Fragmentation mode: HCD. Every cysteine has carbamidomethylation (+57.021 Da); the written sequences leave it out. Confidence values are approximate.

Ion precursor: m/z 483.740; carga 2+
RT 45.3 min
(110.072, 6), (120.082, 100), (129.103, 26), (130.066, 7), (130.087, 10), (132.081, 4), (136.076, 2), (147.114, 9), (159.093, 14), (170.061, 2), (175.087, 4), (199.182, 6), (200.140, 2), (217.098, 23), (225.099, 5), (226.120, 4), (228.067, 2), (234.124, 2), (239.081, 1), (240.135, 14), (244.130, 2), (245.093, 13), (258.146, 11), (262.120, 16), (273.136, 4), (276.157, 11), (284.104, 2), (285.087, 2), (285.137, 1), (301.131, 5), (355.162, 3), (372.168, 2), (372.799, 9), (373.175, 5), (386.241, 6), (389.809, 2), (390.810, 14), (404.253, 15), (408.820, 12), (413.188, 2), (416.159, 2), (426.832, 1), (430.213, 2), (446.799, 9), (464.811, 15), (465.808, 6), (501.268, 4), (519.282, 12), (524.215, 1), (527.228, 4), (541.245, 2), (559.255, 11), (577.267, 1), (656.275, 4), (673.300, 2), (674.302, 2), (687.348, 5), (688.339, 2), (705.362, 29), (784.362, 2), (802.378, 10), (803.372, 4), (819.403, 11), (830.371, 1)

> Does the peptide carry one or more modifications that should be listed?
No, none to report.

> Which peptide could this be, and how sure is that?
FNWDKEK (confident)

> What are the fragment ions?
120.08 is F immonium; 129.10 is y1-H2O+; 130.09 is y1-NH3+; 147.11 is y1+; 159.09 is W immonium; 234.12 is a2+; 244.13 is int(DK); 245.09 is b2-NH3+; 258.15 is y2-H2O+; 262.12 is b2+; 273.14 is int(NW-CO); 276.16 is y2+; 301.13 is int(NW); 355.16 is int(DKE-H2O); 373.18 is int(DKE); 386.24 is y3-H2O+; 404.25 is y3+; 416.16 is int(NWD); 430.21 is int(WDK); 501.27 is y4-H2O+; 519.28 is y4+; 559.26 is int(WDKE); 674.30 is b5-NH3+; 687.35 is y5-H2O+; 688.34 is y5-NH3+; 705.36 is y5+; 802.38 is y6-NH3+; 819.40 is y6+

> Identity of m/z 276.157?
m/z 276.157 is identified as y2+, representing the last 2 residues (EK), charge 1+.

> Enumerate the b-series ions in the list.
b2.